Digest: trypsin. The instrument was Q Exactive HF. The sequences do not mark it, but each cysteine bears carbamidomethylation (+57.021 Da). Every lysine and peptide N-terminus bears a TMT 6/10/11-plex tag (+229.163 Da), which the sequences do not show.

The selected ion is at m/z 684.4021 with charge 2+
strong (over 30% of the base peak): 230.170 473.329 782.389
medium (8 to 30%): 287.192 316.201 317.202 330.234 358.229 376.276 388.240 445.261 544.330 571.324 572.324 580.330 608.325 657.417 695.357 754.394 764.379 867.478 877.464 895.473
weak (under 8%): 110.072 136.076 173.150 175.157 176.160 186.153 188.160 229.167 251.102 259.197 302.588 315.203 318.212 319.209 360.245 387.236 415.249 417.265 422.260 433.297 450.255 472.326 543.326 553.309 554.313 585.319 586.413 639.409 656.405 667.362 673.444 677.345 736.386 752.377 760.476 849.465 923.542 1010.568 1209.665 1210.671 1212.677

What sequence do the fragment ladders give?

The neutral mass is 1366.790 Da for the 2+ precursor at m/z 684.4021.

The y ladder begins at 19.018 (water plus a proton) and is read from the C-terminus:
y1 376.276: +357.258 = K(+229.16)
y2 473.329: +97.053 = P
y3 586.413: +113.084 = L/I
y4 673.444: +87.031 = S
y5 760.476: +87.032 = S
y6 923.542: +163.066 = Y
y7 1010.568: +87.026 = S
Remainder from the last y ion to MH+: 357.23 = a gap, perhaps Q, or A + G, after taking off the terminal +229.16

b series, read from the N-terminus, beginning at a proton (1.007):
b1 287.192: +286.185 = G with the terminal +229.16
b2 358.229: +71.037 = A
b3 445.261: +87.032 = S
b4 608.325: +163.064 = Y
b5 695.357: +87.032 = S
b6 782.389: +87.032 = S
b7 895.473: +113.084 = L/I
Last b ion to whole peptide (MH+, less water): 454.31 = a gap, perhaps K(+229.16) + P

The sequence assigned to this spectrum is GASYSSIPK, and its computed mass is 1366.786 Da. The masses do not tell L from I, so that choice is not read from the ladders.

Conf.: high
Peak assignments: 136.076 immonium Y; 230.170 cleaved tag; 251.102 int. SY; 259.197 a1; 287.192 b1; 330.234 a2; 358.229 b2; 376.276 y1; 417.265 a3; 445.261 b3; 473.329 y2; 580.330 a4; 586.413 y3; 608.325 b4; 667.362 a5; 673.444 y4; 677.345 b5-H2O; 695.357 b5; 754.394 a6; 760.476 y5; 764.379 b6-H2O; 782.389 b6; 867.478 a7; 877.464 b7-H2O; 895.473 b7; 923.542 y6; 1010.568 y7